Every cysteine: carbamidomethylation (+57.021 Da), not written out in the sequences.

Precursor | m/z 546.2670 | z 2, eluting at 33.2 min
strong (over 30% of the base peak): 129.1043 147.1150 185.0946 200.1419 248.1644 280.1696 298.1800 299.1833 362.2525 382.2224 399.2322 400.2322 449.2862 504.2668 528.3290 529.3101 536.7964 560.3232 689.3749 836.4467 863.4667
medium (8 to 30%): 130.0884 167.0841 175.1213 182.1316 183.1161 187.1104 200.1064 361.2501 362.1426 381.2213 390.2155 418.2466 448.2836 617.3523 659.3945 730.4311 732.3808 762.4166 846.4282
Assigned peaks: y1 175.1213, y4 504.2668, y5 617.3523, y6 732.3808, y7 846.4282
Peptide: GSTNDLPMTR (prob. 90%)
Matched intensity: 13% | Bond coverage: 5 of 9 | Observed mass: 1090.519 Da
Apparently also in the isolation window: DVM(ox)AVGISQR (2+), giving b3 362.1426, y3 390.2155, y5 560.3232, y6 659.3945, y7 730.4311

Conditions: Sample details: material: bacterial cells; medium: meat simulation medium; time: exponential growth phase. Protein digestion was performed with trypsin. Fragmentation by HCD; spectra measured on Q Exactive HF-X.